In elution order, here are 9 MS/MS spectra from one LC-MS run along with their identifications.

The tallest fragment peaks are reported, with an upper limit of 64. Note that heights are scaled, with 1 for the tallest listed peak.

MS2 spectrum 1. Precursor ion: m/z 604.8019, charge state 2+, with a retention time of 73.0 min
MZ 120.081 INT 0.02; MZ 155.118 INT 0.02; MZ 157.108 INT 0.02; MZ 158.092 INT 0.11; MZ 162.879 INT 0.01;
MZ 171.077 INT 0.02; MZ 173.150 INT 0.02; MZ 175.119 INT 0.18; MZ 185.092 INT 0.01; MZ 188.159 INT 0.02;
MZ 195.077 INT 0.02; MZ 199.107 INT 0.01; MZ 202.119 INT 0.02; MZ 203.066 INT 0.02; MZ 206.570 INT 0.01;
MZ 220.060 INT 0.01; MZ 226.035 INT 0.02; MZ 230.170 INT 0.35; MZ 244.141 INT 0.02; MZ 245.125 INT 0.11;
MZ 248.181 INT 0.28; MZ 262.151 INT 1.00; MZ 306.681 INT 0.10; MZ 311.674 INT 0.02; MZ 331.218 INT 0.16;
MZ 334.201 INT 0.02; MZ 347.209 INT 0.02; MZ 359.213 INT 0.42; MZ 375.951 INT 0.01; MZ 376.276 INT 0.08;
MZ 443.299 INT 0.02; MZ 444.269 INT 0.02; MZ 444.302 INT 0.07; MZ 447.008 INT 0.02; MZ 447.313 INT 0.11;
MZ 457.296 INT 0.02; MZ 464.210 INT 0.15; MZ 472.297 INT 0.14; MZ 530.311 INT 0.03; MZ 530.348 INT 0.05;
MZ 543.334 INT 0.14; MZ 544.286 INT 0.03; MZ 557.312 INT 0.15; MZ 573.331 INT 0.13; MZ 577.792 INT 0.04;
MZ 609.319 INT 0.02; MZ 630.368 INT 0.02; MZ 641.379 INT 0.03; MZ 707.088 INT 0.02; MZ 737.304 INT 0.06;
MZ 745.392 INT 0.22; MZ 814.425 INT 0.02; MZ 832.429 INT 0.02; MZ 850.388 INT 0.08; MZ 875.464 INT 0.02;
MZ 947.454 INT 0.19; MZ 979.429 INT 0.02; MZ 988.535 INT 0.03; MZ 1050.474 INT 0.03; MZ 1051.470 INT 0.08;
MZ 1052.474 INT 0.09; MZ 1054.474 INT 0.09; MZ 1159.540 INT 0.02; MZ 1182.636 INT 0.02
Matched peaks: {"175.119": "y1", "262.151": "y2", "464.210": "y4", "737.304": "y7", "850.388": "y8", "359.213": "b1", "472.297": "b2", "543.334": "b3", "630.368": "b4", "745.392": "b5", "832.429": "b6", "947.454": "b7", "157.108": "y1-H2O", "158.092": "y1-NH3", "244.141": "y2-H2O", "245.125": "y2-NH3", "331.218": "a1", "444.302": "a2", "203.066": "int. SD", "230.170": "cleaved tag"}
Interpretation: (tmt)-EIASDSDSR
Assignment confidence: firm, 99%

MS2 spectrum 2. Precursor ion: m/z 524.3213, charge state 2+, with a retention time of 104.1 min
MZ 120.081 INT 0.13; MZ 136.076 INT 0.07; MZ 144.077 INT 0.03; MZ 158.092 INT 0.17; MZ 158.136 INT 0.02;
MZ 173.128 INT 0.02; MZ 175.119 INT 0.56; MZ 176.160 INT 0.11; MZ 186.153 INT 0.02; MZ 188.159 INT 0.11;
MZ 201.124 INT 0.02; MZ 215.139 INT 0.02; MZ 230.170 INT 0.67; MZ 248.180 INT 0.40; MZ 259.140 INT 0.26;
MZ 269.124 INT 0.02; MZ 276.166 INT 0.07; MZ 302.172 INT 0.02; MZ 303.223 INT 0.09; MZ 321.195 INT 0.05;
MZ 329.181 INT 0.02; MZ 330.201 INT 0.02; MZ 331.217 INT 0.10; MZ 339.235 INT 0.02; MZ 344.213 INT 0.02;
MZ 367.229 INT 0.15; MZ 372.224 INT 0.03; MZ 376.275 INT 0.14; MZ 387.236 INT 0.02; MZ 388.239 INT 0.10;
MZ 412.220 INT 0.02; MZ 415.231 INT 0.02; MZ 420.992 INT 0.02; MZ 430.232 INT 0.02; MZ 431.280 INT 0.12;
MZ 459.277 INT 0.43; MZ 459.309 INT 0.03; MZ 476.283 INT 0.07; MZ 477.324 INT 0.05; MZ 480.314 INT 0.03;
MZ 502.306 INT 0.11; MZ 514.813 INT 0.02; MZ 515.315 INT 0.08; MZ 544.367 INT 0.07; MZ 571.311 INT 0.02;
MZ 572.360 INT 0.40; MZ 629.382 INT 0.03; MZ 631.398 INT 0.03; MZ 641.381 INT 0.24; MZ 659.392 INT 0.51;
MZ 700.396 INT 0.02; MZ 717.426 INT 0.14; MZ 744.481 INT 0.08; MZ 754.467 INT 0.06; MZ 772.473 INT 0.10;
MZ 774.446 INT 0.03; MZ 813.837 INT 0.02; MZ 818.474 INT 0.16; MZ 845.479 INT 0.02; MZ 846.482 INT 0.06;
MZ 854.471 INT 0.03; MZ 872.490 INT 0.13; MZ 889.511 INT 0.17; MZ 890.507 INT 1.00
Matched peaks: {"175.119": "y1", "276.166": "y2", "476.283": "y4", "717.426": "y7", "331.217": "b1", "388.239": "b2", "459.277": "b3", "572.360": "b4", "659.392": "b5", "772.473": "b6", "158.092": "y1-NH3", "259.140": "y2-NH3", "372.224": "y3-NH3", "700.396": "y7-NH3", "641.381": "b5-H2O", "754.467": "b6-H2O", "303.223": "a1", "431.280": "a3", "544.367": "a4", "631.398": "a5", "744.481": "a6", "515.315": "prec-H2O^2+", "173.128": "int. IS-CO", "201.124": "int. IS", "215.139": "int. LT", "302.172": "int. SLT", "329.181": "int. GAIS", "230.170": "cleaved tag"}
Interpretation: (tmt)-TGAISLTR
Assignment confidence: firm, 99%

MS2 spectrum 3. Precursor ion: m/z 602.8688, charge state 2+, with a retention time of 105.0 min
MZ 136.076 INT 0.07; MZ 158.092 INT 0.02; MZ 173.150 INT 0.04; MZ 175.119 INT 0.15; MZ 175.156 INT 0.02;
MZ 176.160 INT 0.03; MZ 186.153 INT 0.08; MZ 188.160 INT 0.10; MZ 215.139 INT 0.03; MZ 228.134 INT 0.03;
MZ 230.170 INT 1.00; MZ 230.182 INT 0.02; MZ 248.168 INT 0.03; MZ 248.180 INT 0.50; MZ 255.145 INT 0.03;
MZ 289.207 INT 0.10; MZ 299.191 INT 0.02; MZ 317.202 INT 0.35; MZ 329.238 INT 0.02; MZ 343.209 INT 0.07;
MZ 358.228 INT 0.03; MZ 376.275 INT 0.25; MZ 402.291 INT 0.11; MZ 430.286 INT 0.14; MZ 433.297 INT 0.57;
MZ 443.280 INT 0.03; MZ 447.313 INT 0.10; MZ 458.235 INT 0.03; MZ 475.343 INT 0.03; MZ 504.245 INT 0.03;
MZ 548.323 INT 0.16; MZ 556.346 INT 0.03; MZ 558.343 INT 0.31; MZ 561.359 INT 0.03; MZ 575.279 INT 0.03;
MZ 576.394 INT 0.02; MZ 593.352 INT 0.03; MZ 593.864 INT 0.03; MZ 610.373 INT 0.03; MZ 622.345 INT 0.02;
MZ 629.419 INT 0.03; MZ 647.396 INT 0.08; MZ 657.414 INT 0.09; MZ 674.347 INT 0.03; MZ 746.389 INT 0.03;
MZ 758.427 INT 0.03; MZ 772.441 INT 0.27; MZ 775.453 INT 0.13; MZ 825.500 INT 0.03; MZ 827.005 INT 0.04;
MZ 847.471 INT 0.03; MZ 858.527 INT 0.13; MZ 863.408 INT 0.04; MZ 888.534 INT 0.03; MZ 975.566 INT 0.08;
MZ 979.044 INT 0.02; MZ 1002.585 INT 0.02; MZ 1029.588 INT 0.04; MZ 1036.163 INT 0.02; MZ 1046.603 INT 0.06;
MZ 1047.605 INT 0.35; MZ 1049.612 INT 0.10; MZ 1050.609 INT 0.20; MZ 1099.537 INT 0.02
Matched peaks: {"376.275": "y1", "433.297": "y2", "548.323": "y3", "647.396": "y4", "775.453": "y5", "888.534": "y6", "317.202": "b1", "430.286": "b2", "558.343": "b3", "657.414": "b4", "772.441": "b5", "758.427": "y5-NH3", "289.207": "a1", "402.291": "a2", "629.419": "a4", "593.864": "prec-H2O^2+", "228.134": "int. QV", "230.170": "cleaved tag"}
Interpretation: (tmt)-SIQVDGK(tmt)
Assignment confidence: firm, 99%

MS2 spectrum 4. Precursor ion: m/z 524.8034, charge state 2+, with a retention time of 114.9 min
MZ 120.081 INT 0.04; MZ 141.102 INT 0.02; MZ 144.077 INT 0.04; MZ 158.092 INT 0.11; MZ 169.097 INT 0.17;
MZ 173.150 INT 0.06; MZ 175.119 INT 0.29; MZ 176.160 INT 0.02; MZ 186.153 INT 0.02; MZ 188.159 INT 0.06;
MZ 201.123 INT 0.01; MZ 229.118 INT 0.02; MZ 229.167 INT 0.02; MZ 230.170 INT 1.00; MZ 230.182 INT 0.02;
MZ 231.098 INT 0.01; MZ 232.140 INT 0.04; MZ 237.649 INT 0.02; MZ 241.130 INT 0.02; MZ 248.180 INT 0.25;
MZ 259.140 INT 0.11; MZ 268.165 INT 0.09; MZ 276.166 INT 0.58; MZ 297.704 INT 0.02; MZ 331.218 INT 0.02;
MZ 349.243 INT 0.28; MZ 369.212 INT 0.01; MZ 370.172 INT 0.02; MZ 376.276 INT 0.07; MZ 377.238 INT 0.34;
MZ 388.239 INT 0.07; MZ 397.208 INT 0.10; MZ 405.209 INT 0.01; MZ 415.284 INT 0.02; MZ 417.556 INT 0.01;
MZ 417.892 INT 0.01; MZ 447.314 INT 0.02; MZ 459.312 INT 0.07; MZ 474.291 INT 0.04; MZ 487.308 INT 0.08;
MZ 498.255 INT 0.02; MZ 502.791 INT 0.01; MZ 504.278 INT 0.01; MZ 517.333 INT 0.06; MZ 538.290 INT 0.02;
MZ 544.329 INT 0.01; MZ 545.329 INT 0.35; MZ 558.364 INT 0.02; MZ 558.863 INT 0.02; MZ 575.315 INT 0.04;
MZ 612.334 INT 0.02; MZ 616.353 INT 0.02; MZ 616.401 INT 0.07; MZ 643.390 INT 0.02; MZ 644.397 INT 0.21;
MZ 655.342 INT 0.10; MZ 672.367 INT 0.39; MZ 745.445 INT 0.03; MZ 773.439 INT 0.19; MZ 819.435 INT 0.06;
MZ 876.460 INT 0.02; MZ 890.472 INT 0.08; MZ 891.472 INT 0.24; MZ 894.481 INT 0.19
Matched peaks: {"175.119": "y1", "276.166": "y2", "405.209": "y3", "504.278": "y4", "575.315": "y5", "672.367": "y6", "377.238": "b1", "474.291": "b2", "545.329": "b3", "644.397": "b4", "773.439": "b5", "158.092": "y1-NH3", "259.140": "y2-NH3", "655.342": "y6-NH3", "349.243": "a1", "517.333": "a3", "616.401": "a4", "745.445": "a5", "141.102": "int. PA-CO", "169.097": "int. PA", "201.123": "int. VE-CO", "229.118": "int. VE", "231.098": "int. ET", "268.165": "int. PAV", "397.208": "int. PAVE", "498.255": "int. PAVET", "120.081": "imm F", "230.170": "cleaved tag"}
Interpretation: (tmt)-FPAVETR
Assignment confidence: firm, 99%

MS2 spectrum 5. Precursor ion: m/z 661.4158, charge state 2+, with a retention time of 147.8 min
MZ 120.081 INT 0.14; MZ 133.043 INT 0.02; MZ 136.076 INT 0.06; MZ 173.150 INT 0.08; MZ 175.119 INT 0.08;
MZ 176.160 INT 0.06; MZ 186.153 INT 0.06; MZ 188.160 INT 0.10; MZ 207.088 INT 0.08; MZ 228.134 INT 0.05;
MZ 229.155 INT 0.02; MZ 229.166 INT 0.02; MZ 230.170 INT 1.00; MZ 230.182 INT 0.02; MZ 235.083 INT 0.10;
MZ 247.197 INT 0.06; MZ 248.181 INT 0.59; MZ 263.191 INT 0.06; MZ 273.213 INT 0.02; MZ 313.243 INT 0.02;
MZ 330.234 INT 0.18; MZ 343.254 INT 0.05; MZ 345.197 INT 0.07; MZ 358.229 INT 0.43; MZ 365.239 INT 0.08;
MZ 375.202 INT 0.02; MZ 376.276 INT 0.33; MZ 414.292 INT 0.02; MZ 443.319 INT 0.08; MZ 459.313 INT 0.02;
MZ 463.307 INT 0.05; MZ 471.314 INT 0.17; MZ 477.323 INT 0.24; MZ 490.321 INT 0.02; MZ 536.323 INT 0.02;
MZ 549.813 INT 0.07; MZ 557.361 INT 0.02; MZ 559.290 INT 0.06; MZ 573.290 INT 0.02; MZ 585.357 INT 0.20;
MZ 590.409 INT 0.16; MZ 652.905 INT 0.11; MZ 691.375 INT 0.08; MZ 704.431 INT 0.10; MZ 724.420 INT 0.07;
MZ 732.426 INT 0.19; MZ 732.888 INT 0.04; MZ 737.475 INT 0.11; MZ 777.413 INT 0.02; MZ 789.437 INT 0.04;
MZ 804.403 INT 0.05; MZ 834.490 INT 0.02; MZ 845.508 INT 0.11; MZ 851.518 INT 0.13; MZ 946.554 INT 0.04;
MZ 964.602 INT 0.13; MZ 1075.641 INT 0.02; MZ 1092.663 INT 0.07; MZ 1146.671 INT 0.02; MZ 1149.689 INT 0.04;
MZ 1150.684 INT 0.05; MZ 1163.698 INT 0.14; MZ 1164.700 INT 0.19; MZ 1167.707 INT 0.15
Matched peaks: {"376.276": "y1", "477.323": "y2", "590.409": "y3", "737.475": "y4", "851.518": "y5", "964.602": "y6", "358.229": "b1", "471.314": "b2", "585.357": "b3", "732.426": "b4", "845.508": "b5", "946.554": "b6", "459.313": "y2-H2O", "834.490": "y5-NH3", "330.234": "a1", "443.319": "a2", "557.361": "a3", "704.431": "a4", "652.905": "prec-NH3^2+", "228.134": "int. LN", "375.202": "int. LNF", "120.081": "imm F", "230.170": "cleaved tag"}
Interpretation: (tmt)-QLNFLTK(tmt)
Assignment confidence: firm, 99%

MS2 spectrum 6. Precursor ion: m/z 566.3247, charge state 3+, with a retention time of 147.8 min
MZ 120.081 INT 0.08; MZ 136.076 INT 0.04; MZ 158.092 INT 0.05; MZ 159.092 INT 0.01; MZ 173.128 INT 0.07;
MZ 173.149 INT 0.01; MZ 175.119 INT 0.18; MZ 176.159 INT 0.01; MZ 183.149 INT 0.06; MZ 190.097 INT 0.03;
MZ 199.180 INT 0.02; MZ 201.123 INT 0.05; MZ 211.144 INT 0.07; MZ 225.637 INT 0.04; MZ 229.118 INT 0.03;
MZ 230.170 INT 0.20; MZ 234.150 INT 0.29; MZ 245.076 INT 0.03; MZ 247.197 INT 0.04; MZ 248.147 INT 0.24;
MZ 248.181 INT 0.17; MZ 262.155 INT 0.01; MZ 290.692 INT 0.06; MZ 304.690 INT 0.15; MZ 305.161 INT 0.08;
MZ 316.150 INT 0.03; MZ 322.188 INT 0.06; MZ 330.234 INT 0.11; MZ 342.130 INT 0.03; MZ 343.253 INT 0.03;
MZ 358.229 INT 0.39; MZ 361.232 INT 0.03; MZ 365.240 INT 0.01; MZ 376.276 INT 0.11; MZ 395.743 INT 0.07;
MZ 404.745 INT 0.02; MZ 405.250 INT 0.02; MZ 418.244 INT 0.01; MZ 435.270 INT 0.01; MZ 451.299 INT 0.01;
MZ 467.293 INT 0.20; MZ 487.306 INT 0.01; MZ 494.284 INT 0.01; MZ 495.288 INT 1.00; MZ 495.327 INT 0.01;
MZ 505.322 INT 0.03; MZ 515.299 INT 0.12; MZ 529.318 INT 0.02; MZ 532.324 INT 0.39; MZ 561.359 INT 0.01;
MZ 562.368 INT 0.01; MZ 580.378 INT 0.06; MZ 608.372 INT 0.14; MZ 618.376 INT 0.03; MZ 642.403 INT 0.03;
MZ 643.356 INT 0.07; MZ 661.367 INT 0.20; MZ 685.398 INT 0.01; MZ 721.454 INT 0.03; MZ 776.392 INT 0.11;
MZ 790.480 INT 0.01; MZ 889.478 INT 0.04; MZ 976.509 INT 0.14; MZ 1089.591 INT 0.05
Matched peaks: {"175.119": "y1", "322.188": "y2", "435.270": "y3", "532.324": "y4", "661.367": "y5", "776.392": "y6", "889.478": "y7", "976.509": "y8", "1089.591": "y9", "358.229": "b1", "495.288": "b2", "248.147": "b2^2+", "608.372": "b3", "304.690": "b3^2+", "721.454": "b4", "361.232": "b4^2+", "404.745": "b5^2+", "158.092": "y1-NH3", "305.161": "y2-NH3", "418.244": "y3-NH3", "515.299": "y4-NH3", "643.356": "y5-H2O", "790.480": "b5-H2O", "395.743": "b5-H2O^2+", "330.234": "a1", "467.293": "a2", "580.378": "a3", "173.128": "int. LS-CO", "183.149": "int. PL-CO", "201.123": "int. LS", "211.144": "int. PL", "229.118": "int. ID", "245.076": "int. DE", "316.150": "int. SID", "342.130": "int. DEP", "120.081": "imm F", "230.170": "cleaved tag"}
Interpretation: (tmt)-QHLLSIDEPLFR
Assignment confidence: firm, 99%

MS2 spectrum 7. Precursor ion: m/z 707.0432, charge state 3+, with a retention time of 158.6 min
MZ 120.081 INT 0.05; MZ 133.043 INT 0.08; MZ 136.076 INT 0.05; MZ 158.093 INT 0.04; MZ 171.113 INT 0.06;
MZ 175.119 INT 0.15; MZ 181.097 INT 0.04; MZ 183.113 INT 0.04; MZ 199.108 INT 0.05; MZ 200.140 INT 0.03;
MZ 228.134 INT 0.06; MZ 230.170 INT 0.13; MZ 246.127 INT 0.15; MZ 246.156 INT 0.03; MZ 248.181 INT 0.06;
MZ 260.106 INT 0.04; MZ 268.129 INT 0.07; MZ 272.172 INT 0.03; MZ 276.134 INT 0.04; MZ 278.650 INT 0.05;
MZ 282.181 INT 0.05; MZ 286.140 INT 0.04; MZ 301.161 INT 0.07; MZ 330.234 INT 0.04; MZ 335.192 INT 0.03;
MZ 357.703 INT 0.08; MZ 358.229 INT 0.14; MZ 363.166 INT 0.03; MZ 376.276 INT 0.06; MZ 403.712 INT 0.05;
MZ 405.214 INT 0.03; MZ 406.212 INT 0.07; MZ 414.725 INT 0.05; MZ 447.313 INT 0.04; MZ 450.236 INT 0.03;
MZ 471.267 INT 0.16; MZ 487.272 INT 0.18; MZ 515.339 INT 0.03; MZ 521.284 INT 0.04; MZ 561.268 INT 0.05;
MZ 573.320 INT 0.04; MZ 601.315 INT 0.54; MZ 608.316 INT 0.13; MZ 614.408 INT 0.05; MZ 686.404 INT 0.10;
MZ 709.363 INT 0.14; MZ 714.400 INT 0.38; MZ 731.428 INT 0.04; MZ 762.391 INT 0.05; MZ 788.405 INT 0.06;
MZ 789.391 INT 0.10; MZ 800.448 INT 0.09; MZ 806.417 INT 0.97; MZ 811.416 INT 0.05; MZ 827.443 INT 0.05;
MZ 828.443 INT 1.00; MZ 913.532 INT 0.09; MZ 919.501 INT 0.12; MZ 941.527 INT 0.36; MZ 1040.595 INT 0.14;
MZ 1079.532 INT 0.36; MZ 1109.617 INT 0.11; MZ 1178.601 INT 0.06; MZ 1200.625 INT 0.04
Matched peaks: {"175.119": "y1", "246.156": "y2", "521.284": "y4", "608.316": "y5", "709.363": "y6", "806.417": "y7", "403.712": "y7^2+", "919.501": "y8", "1079.532": "y9", "1178.601": "y10", "358.229": "b1", "487.272": "b2", "601.315": "b3", "714.400": "b4", "828.443": "b5", "941.527": "b6", "1040.595": "b7", "1200.625": "b8", "158.093": "y1-NH3", "788.405": "y7-H2O", "789.391": "y7-NH3", "811.416": "b5-NH3", "330.234": "a1", "573.320": "a3", "686.404": "a4", "800.448": "a5", "913.532": "a6", "171.113": "int. PT-CO", "181.097": "int. PT-H2O", "199.108": "int. PT", "200.140": "int. NL-CO", "228.134": "int. NL", "260.106": "int. VC(cam)", "268.129": "int. PTS-H2O", "276.134": "int. FQ", "286.140": "int. PTS", "363.166": "int. SFQ", "561.268": "int. PTSFQ", "120.081": "imm F", "133.043": "imm C(cam)", "230.170": "cleaved tag"}
Interpretation: (tmt)-QENLNLVC(cam)IPTSFQAR
Assignment confidence: firm, 99%

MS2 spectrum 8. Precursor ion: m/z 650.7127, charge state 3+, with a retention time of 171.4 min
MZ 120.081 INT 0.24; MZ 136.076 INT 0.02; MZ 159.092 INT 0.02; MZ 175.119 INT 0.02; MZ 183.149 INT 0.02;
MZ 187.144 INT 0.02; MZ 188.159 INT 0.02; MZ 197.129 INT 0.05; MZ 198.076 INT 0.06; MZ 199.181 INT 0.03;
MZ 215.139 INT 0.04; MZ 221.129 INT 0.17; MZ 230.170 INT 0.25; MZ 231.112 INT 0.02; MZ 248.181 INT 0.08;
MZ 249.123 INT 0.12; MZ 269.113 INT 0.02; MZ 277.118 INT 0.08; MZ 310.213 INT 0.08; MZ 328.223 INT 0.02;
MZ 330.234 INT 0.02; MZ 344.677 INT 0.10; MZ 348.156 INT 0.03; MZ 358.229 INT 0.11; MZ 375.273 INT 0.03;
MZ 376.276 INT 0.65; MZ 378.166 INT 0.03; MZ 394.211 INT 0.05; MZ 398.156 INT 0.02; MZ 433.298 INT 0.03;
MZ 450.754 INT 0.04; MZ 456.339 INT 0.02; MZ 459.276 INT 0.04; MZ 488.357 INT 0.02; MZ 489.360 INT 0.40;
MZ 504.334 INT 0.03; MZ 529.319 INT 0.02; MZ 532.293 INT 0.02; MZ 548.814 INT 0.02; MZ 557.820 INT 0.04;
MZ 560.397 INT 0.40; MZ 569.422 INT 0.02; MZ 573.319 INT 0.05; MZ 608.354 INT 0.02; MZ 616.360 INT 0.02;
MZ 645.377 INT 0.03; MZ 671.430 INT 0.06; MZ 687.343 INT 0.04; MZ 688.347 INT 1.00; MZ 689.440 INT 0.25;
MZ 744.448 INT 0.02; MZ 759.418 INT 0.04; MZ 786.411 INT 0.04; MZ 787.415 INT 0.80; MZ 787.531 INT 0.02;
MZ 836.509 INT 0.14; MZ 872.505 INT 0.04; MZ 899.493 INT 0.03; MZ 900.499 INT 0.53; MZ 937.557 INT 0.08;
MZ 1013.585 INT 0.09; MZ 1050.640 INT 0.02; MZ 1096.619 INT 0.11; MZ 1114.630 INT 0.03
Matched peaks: {"376.276": "y1", "489.360": "y2", "560.397": "y3", "689.440": "y4", "836.509": "y5", "937.557": "y6", "1050.640": "y7", "358.229": "b1", "459.276": "b2", "573.319": "b3", "688.347": "b4", "787.415": "b5", "900.499": "b6", "1013.585": "b7", "1114.630": "b8", "671.430": "y4-H2O", "1096.619": "b8-H2O", "330.234": "a1", "759.418": "a5", "872.505": "a6", "187.144": "int. LT-CO", "197.129": "int. LT-H2O", "215.139": "int. LT", "221.129": "int. TF-CO", "231.112": "int. TF-H2O", "249.123": "int. TF", "277.118": "int. FE", "310.213": "int. LLT-H2O", "328.223": "int. LLT", "348.156": "int. FEA", "378.166": "int. TFE", "120.081": "imm F", "230.170": "cleaved tag"}
Interpretation: (tmt)-QTNDVLLTFEALK(tmt)
Assignment confidence: firm, 99%

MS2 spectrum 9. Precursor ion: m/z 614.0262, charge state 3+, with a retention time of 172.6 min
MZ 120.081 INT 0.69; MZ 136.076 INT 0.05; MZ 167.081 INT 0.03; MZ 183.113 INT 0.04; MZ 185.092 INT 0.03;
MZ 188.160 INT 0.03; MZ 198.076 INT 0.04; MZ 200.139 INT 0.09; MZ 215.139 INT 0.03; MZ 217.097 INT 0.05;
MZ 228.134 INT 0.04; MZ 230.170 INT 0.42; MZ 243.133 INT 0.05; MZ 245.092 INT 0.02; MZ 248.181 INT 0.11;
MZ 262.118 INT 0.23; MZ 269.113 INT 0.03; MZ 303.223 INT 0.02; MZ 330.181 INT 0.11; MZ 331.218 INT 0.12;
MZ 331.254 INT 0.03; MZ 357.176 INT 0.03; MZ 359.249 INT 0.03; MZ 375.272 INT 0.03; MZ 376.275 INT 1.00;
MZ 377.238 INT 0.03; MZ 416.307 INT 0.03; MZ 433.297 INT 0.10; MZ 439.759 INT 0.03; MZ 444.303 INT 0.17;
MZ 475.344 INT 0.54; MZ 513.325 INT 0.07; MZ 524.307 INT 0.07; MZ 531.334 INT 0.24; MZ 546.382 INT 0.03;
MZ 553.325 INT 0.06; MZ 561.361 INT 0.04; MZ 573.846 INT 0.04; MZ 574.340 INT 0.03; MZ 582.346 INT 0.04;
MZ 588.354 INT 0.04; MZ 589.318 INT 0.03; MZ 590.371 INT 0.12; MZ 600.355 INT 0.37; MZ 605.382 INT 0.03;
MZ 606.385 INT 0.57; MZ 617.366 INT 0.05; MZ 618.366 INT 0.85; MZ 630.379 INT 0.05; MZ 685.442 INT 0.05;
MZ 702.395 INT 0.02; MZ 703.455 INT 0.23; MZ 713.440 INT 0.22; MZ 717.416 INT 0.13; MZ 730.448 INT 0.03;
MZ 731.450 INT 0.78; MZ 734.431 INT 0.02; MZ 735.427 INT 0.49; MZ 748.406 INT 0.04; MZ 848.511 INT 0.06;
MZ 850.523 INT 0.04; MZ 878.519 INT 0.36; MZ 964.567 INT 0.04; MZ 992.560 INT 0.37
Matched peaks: {"376.275": "y1", "475.344": "y2", "606.385": "y3", "735.427": "y4", "848.511": "y5", "331.218": "b1", "444.303": "b2", "531.334": "b3", "618.366": "b4", "731.450": "b5", "878.519": "b6", "992.560": "b7", "359.249": "y1-NH3", "717.416": "y4-H2O", "513.325": "b3-H2O", "600.355": "b4-H2O", "713.440": "b5-H2O", "303.223": "a1", "416.307": "a2", "590.371": "a4", "703.455": "a5", "850.523": "a6", "964.567": "a7", "200.139": "int. NI-CO", "215.139": "int. IE-CO", "228.134": "int. NI", "243.133": "int. IE", "262.118": "int. FN", "357.176": "int. NIE", "120.081": "imm F", "230.170": "cleaved tag"}
Interpretation: (tmt)-TLSSIFNIEMVK(tmt)
Assignment confidence: firm, 99%

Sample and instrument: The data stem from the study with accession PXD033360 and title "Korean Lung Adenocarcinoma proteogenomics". In terms of species, the sample is from Homo sapiens. Recorded for this sample: material: lung tissue; clinical group: never-smoker lung adenocarcinoma without EGFR or ALK alteration; extract: tryptic peptides, high-pH reversed-phase fraction, global proteome; fraction: 2. Cleaved with trypsin. The mass spectrometer used was Q Exactive, with HCD as the fragmentation method.